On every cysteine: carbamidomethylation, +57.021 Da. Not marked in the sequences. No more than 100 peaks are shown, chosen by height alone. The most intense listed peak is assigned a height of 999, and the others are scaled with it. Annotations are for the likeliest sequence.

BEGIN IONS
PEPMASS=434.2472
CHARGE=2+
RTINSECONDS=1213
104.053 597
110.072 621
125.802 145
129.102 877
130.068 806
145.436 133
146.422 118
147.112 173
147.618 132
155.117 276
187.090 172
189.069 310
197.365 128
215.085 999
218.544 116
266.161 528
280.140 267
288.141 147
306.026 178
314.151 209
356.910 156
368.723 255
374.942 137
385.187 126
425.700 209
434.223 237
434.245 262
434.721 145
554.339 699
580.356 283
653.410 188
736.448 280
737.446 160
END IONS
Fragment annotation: nothing assigned
Best hit: unknown
Precursor neutral mass: 866.480 Da

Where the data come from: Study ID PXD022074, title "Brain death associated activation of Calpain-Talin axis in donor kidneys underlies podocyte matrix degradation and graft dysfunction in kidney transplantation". The specimen is from Homo sapiens. Protease for the digest: trypsin. The mass spectrometer used for acquisition was Q Exactive HF.